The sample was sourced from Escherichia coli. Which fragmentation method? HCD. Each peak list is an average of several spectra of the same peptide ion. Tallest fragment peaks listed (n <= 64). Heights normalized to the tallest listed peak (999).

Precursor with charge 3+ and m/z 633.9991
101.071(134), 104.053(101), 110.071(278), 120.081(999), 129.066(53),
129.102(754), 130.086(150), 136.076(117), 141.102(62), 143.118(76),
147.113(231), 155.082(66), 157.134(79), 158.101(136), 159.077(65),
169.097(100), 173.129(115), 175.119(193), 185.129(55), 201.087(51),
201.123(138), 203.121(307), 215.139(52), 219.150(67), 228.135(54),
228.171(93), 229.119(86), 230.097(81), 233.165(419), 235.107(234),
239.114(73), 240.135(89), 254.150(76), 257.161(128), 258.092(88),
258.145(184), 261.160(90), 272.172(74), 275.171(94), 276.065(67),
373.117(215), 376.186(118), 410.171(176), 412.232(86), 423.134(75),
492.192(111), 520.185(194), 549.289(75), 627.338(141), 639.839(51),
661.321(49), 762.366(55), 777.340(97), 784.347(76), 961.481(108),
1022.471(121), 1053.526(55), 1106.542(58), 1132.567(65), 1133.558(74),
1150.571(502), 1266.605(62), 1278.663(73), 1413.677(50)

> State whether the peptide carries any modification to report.
Yes. What should be reported: a sodium ion in place of a proton on D14.

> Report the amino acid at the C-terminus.
Lysine, written K.

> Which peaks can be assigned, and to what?
147.113: y1 +K
275.171: y2 +Q
784.347: y7
1053.526: y10 +GVI
1150.571: y11 +P
1278.663: y12 +K
639.839: y12 2+
261.160: b2 +IF
376.186: b3 +D
129.102: y1-H2O
130.086: y1-NH3
257.161: y2-H2O
258.145: y2-NH3
1132.567: y11-H2O
1133.558: y11-NH3
233.165: a2
254.150: int(PGV)
410.171: int(FDF)
101.071: imm Q
120.081: imm F

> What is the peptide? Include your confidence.
1. IFDFVKPGVITGDDVQK + a sodium ion in place of a proton (+21.982 Da) (site open)	near certain

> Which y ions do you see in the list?
y1, y2, y7, y10, y11 and y12.

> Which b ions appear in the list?
b2 and b3.

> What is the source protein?
Fructose-bisphosphate aldolase class 2 (fbaA, P0AB71), residues 4 to 20.

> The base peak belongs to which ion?
The peak at m/z 120.081 is imm F: the immonium ion of phenylalanine.